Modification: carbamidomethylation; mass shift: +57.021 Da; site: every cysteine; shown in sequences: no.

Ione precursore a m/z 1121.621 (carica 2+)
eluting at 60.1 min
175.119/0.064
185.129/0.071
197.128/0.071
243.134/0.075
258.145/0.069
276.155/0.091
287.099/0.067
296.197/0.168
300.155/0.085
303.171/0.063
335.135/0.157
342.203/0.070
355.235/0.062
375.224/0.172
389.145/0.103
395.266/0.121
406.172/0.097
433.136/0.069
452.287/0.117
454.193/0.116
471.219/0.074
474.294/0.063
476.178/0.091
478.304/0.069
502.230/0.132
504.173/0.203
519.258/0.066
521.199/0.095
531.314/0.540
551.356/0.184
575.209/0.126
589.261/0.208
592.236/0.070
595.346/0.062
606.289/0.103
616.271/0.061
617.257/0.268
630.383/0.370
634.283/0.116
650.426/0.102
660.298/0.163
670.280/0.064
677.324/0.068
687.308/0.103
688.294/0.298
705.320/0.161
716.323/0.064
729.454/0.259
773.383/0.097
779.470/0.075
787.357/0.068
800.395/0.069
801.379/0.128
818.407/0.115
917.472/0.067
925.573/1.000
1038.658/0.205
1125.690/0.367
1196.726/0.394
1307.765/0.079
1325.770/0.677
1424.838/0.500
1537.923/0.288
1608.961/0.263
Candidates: {"LADNGYALVEASLPVVVGVVEK": "99%"}
Modifications: none | Molecular formula: C102H168N24O32 | Calculated monoisotopic mass: 2241.2256 Da | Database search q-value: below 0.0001 | Source protein: Electron transfer flavoprotein subunit beta (fixA, Q0RDG6) | Residues the ladder does not order: L1-A2, N4-G5, P14-V15, E21-K22
Interpreted peaks:
* 185.13 = b(2)
* 197.13 = int PV
* 258.15 = y(2)-H2O
* 276.16 = y(2)
* 287.10 = int DNG
* 296.20 = int PVV
* 300.16 = b(3)
* 335.14 = int NGY
* 342.20 = int LVE
* 355.24 = int VVVG
* 375.22 = y(3)
* 395.27 = int PVVV
* 406.17 = int NGYA
* 452.29 = int PVVVG
* 454.19 = b(5)-NH3
* 471.22 = b(5)
* 474.29 = y(4)
* 531.31 = y(5)
* 551.36 = int PVVVGV
* 606.29 = a(6)
* 616.27 = b(6)-H2O
* 617.26 = b(6)-NH3
* 630.38 = y(6)
* 634.28 = b(6)
* 677.32 = a(7)
* 687.31 = b(7)-H2O
* 688.29 = b(7)-NH3
* 705.32 = b(7)
* 729.45 = y(7)
* 800.40 = b(8)-H2O
* 801.38 = b(8)-NH3
* 818.41 = b(8)
* 917.47 = b(9)
* 925.57 = y(9)
* 1038.66 = y(10)
* 1125.69 = y(11)
* 1196.73 = y(12)
* 1307.77 = y(13)-H2O
* 1325.77 = y(13)
* 1424.84 = y(14)
* 1537.92 = y(15)
* 1608.96 = y(16)

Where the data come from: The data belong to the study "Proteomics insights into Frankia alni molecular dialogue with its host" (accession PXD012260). Source species: Frankia alni ACN14a. Conditions of this sample: strain: ACN14a. Digestion protease: trypsin. For these measurements the instrument was Q Exactive.